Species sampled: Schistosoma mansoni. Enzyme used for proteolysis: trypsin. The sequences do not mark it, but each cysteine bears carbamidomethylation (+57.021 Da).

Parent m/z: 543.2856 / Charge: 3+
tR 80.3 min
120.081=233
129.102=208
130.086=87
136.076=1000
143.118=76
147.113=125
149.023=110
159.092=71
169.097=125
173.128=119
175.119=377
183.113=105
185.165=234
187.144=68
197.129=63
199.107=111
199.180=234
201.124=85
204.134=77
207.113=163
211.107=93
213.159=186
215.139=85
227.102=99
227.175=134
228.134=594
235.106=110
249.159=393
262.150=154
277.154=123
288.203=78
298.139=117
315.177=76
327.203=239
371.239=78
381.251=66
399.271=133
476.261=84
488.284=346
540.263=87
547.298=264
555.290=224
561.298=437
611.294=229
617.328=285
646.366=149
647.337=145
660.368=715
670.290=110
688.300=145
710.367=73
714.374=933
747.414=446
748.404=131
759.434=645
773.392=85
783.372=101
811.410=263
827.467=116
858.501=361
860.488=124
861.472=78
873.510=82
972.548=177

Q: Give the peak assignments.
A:
- 175.119: y1+ +R
- 488.284: y4+ +ALE
- 617.328: y5+ +E
- 714.374: y6+ +P
- 827.467: y7+ +L
- 235.106: b2+ +AY
- 688.300: b6+
- 670.290: b6-H2O+
- 783.372: b7-H2O+
- 207.113: a2+
- 298.139: int. PEA
- 540.263: int. PEALE
- 136.076: imm Y

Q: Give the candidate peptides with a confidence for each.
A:
1. AYTNHTILPEALER | 99%